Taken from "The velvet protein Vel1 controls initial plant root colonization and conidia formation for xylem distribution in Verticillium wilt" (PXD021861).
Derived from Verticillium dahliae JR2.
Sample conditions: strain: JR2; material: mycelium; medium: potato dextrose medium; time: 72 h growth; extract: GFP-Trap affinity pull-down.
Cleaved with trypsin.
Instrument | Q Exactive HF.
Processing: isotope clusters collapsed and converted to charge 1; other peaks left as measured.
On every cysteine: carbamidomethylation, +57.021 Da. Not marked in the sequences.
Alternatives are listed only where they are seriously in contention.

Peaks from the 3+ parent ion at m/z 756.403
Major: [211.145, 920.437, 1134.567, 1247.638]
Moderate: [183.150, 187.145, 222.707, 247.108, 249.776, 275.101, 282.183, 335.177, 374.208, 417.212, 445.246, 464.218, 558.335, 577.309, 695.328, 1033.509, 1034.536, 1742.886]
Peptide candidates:
#1 EYGIPIYAILTLDDIIEGMK	90%
Modified residues: none
Elemental formula: C105H167N21O32S
Intensity explained: 71%
Cleavages seen: 7 of 19
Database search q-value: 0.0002
Source protein: Orotate phosphoribosyltransferase (BJF96_g144, A0A2J8CHD8)
Position in protein: 195-214
Organism: Verticillium dahliae
Precursor neutral mass: 2266.187 Da
Ion assignments: 920.437 [y8], 211.145 [int. IP], 1134.567 [y10], 1247.638 [y11], 275.101 [b2-18], 445.246 [int. PIYA], 183.150 [int. IP-28], 464.218 [y4], 374.208 [int. PIY], 577.309 [y5], 1033.509 [y9], 335.177 [y3]